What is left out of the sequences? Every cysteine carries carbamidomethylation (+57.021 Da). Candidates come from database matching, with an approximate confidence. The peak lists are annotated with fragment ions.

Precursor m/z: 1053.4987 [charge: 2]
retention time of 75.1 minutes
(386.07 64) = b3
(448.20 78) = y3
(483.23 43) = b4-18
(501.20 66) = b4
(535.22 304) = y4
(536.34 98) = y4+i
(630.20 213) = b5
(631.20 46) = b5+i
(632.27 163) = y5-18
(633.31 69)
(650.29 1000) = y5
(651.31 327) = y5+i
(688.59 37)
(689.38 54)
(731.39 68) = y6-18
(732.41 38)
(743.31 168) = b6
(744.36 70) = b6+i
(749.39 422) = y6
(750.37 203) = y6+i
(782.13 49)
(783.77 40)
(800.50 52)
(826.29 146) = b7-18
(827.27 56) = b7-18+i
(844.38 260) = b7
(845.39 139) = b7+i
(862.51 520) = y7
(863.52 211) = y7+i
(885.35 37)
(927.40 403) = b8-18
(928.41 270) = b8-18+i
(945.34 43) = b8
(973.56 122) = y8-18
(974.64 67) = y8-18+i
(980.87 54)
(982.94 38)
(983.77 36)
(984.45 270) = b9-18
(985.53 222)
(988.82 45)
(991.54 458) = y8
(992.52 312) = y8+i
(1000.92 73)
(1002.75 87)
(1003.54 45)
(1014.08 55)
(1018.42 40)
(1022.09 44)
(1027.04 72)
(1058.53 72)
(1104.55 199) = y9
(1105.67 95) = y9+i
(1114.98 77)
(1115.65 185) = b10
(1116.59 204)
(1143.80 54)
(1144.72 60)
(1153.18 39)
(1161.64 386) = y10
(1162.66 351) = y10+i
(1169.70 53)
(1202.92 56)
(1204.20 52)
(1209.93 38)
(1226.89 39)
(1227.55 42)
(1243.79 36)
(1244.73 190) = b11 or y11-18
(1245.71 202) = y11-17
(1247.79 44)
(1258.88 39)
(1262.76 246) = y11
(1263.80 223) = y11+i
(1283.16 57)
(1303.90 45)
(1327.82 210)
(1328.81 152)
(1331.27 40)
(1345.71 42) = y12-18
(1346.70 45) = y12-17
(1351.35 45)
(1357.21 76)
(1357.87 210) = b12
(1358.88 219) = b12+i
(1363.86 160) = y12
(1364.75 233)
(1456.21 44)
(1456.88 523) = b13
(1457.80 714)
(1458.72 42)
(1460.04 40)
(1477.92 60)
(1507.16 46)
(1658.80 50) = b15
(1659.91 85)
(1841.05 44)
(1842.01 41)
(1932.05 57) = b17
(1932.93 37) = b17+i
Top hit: [+27.9949]-DIEDELTTGLELVDSCIR [good]
Explained intensity: 71%; Cleavages seen: 14 of 17; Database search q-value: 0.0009; Neutral mass: 2104.983 Da; Residues the ladder does not order: D1-E3, C16-I17

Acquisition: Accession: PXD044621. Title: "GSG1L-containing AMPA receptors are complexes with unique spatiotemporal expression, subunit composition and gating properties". The biological source of the sample is Rattus norvegicus. Conditions of this sample: material: brain membranes; extract: affinity purified protein complexes, in-gel tryptic digest. Proteolytic enzyme: trypsin. The mass spectrometer used for acquisition was LTQ Orbitrap Elite. Low-resolution MS/MS; allow 0.5 m/z on fragment masses.